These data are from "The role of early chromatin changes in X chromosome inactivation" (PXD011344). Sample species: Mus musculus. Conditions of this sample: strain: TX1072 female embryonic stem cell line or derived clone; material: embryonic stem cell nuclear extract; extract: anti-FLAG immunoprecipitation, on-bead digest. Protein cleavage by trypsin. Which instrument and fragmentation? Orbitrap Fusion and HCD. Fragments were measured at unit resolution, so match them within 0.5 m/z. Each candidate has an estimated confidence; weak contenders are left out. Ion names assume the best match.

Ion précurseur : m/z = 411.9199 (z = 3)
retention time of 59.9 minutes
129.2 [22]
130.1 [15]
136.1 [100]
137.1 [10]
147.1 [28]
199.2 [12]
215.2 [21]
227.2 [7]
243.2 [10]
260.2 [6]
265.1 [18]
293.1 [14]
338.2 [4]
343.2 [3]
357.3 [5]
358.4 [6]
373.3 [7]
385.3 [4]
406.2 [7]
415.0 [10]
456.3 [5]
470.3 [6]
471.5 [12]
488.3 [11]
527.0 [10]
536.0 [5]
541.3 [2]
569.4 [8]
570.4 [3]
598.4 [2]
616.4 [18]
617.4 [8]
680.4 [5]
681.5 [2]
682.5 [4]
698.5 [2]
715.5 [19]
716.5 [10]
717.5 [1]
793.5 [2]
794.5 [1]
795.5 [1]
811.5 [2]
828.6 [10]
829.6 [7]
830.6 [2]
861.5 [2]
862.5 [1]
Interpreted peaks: immonium Y (136.1), y1 (147.1), y1-H2O (129.2), y6 (715.5), a2 (265.1), y5 (616.4), b2 (293.1), y8^2 (471.5), y4 (488.3), y9-H2O^2 (527.0), y7 (828.6), y2-NH3 (243.2), y7^2 (415.0), y6 13C (716.5), y5 13C (617.4), b3 (406.2), y3 (373.3), y2 (260.2), y4-H2O (470.3), y6^2 (358.4), y6-NH3 (698.5), y7-NH3 (811.5), y5-H2O (598.4), b7 (861.5), b7 13C (862.5)
Assignment: YELLVKDLLK
Assignment confidence: confident, 99%
PTMs: none
Formula: C59H100N12O16
Calculated monoisotopic mass: 1232.7380 Da
Source protein: Rho guanine nucleotide exchange factor 17 (Arhgef17, Q80U35)
Protein positions: 1209-1218
Organism: Mus musculus